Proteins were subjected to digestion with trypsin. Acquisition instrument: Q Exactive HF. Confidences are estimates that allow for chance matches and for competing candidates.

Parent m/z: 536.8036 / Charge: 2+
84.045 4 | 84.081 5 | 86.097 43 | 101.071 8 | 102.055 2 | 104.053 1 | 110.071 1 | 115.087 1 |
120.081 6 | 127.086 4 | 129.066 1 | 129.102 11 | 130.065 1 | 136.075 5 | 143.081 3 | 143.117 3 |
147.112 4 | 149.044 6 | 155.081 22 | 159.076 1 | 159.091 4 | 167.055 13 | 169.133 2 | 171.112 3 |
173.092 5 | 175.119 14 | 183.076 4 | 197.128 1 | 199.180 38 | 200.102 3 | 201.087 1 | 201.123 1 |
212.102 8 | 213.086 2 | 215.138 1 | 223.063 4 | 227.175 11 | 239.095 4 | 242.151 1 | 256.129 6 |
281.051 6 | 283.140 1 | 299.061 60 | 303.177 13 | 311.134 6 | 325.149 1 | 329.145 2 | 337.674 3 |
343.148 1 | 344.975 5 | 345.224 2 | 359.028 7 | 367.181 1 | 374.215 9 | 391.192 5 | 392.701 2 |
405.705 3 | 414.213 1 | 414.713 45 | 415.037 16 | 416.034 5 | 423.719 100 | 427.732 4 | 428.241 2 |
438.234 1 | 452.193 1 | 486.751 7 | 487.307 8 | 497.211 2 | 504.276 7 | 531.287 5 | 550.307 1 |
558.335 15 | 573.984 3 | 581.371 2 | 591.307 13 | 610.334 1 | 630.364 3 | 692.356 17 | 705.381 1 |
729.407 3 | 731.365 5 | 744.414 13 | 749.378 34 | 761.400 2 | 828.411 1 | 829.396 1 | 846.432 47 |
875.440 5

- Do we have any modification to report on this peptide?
  None.

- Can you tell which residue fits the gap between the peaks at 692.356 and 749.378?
  Spacing 57.022 -> glycine (G), residue mass 57.021.

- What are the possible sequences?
  - LLPGTSLSER: 99%

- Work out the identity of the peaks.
  84.045 [imm E-H2O] | 86.097 [imm L/I] | 102.055 [imm E] | 127.086 [int. PG-CO] | 155.081 [int. PG] | 159.076 [int. GT] | 175.119 [y1] | 199.180 [a2] | 201.123 [int. SL] | 227.175 [b2] | 256.129 [int. PGT] | 337.674 [y6-H2O++] | 391.192 [y3] | 414.713 [y8-H2O++] | 423.719 [y8++] | 504.276 [y4] | 591.307 [y5] | 692.356 [y6] | 731.365 [y7-H2O] | 749.378 [y7] | 829.396 [y8-NH3] | 846.432 [y8]

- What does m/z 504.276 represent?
  You are looking at y4 at m/z 504.276, which corresponds to the last 4 residues (LSER), charge 1+.

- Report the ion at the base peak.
  What appears at m/z 423.719 is y8++, namely the last 8 residues (PGTSLSER), charge 2+.

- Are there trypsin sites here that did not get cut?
  Missed cleavages: none.

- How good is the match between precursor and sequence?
  With a calculated m/z of 536.8035, the error comes to +0.2 ppm.